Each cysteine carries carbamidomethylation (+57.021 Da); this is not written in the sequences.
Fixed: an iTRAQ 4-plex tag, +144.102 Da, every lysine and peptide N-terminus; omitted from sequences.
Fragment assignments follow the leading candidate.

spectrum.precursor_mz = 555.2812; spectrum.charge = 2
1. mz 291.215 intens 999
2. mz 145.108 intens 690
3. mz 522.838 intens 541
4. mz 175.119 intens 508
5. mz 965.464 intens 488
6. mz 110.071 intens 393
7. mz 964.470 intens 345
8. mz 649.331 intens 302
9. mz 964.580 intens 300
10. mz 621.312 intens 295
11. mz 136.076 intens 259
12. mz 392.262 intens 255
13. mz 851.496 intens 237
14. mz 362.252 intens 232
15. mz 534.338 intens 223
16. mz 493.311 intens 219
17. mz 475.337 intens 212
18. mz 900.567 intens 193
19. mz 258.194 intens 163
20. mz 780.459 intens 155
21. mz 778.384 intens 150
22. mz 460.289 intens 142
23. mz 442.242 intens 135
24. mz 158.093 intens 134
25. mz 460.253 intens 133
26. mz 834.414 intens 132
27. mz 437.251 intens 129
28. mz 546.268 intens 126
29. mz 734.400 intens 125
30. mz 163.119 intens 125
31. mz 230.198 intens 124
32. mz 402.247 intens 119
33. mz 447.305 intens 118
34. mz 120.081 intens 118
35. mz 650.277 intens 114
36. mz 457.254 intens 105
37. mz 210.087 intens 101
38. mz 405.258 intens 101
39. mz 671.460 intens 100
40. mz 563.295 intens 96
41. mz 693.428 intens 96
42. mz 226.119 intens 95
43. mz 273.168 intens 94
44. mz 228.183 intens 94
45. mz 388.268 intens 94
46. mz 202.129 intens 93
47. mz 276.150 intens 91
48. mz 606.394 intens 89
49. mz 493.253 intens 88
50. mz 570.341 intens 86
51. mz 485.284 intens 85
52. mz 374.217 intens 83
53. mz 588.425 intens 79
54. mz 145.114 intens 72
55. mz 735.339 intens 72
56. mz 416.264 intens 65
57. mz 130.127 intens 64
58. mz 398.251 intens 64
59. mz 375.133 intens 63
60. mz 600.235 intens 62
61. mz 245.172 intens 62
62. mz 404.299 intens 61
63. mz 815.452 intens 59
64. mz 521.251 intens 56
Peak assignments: 175.119 y1 +R; 460.289 y4 +VVS; 735.339 y6 +CD; 834.414 y7 +V; 276.150 b1 +M; 650.277 b4 +VCD; 158.093 y1-NH3; 145.108 cleaved tag
Top candidate: MVCDVVSR, probability 0.90
PTMs: only the fixed ones
Theoretical neutral mass: 1108.5491 Da
Intensity explained: 17%
Backbone bonds with an ion: 4 of 7
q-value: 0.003
Protein match: Guanine nucleotide-binding protein G(o) subunit alpha (Gnao1, P18872)
Residues: 106-113
Species: Mus musculus
Observed mass: 1108.548 Da
Order not shown by the fragments: C3-D4, V5-S7

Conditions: organism=Mus musculus. Sample conditions: material: sperm; itraq mix: Cmtm4 knockout and wild type. Digestion: trypsin. These spectra were measured on Q Exactive.